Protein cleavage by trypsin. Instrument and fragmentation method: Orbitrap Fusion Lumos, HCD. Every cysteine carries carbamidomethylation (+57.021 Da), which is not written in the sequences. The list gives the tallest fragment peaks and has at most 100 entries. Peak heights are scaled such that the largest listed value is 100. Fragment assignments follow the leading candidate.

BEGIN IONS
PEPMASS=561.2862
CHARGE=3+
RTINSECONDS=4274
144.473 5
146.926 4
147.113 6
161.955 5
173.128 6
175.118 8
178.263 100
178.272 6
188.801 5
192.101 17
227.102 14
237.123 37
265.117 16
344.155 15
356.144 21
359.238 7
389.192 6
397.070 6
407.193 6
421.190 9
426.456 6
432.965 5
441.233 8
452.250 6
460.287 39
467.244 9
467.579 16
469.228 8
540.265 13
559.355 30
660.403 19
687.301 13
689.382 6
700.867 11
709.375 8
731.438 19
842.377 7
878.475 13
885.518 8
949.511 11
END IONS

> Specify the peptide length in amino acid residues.
It has 15 residues.

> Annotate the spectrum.
175.118,y1
359.238,y3
460.287,y4
559.355,y5
660.403,y6
731.438,y7
878.475,y8
949.511,y9
709.375,y13++
265.117,b2
885.518,y9-CH4SO
237.123,a2
227.102,internal PE
356.144,internal PEE
469.228,internal PEEI
540.265,internal PEEIA
687.301,internal PEEIAM(+15.99)

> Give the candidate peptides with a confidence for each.
1. YTPEEIAM(+15.99)ATVTALR: high, 99%

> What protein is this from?
Fructose-bisphosphate aldolase (ALDOC, A0A096P398, Papio anubis), residues 244 to 258.

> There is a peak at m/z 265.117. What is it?
The identity of the m/z 265.117 peak is b2: the first 2 residues (YT), charge 1+.

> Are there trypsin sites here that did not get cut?
None.